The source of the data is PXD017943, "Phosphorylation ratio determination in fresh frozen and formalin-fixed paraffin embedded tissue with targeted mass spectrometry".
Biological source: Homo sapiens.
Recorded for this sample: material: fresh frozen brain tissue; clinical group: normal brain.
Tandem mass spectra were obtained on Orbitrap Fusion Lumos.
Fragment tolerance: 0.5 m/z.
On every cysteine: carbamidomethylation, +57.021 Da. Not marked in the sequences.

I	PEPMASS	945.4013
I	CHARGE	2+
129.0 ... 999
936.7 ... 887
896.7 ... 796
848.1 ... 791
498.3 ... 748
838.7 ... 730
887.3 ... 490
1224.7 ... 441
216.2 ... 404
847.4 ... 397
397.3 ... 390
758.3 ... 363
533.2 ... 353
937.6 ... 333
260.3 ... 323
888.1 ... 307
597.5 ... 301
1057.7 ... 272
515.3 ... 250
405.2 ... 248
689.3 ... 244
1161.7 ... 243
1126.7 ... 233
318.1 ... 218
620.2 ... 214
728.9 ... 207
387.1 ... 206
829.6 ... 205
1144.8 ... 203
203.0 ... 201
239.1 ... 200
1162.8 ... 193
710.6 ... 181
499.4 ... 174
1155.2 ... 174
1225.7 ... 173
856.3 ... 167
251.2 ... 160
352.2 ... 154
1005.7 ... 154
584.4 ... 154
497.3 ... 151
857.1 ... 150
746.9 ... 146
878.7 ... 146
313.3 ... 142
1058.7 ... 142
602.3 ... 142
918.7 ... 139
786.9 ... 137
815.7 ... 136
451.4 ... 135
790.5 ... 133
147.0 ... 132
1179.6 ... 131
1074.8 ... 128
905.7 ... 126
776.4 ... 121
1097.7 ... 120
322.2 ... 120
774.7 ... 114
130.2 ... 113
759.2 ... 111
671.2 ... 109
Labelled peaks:
129.0 y1-H2O
896.7 prec-H3PO4^2
498.3 y4
397.3 y3
533.2 b5
260.3 y2
597.5 y5
515.3 b5-H2O
405.2 b4
689.3 b7-H3PO4
318.1 b3
620.2 b6
387.1 b4-H2O
203.0 b2
499.4 y4 iso1
856.3 b8-H3PO4
602.3 b6-H2O
786.9 y13^2
147.0 y1
Top candidate: SDDSKSS[+79.9663]S[+79.9663]PELVTHLK
Confidence: 70%
Could also be: SDDS[+79.9663]KSSS[+79.9663]PELVTHLK 20%; SDDSKS[+79.9663]SS[+79.9663]PELVTHLK 5%
Localization is not certain.
Protein: Rho GTPase-activating protein 1 (ARHGAP1, Q07960)
Organism: Homo sapiens
Measured neutral mass: 1888.788 Da